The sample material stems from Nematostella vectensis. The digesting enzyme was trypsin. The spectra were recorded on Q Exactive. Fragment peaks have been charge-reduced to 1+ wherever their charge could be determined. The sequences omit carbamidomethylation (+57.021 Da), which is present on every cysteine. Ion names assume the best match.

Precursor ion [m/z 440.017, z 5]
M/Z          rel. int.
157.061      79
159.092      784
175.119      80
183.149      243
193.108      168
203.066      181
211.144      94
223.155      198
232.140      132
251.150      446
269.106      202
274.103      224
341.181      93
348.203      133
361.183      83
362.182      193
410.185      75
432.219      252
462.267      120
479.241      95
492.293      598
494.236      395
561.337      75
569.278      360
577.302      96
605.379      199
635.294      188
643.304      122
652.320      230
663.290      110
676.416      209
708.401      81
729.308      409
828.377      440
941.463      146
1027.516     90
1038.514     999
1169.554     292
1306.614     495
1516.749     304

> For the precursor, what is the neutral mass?
The neutral mass is 2195.049 Da, from (m/z − 1.00728) × 5.

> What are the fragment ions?
175.119 -> y1 | 232.140 -> y2 | 361.183 -> y3 | 432.219 -> y4 | 569.278 -> y5 | 729.308 -> y6 | 828.377 -> y7 | 941.463 -> y8 | 1038.514 -> y9 | 1169.554 -> y10 | 1306.614 -> y11 | 1516.749 -> y13 | 251.150 -> b2 | 494.236 -> b4 | 1027.516 -> b8 | 362.182 -> b3-H2O | 663.290 -> b5-NH3 | 223.155 -> a2 | 183.149 -> internal PL-CO | 211.144 -> internal PL | 269.106 -> internal HM | 348.203 -> internal PLH | 479.241 -> internal PLHM | 159.092 -> imm(W)

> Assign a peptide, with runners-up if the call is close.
{"HLENWPLHMPIVCHAEGR": "99%"}

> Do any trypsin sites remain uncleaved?
There are none.

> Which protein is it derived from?
Multifunctional protein CAD (NEMVEDRAFT_v1g189113, A7SF31), residues 1586 to 1603; the same sequence is also encoded elsewhere (other genes: 1).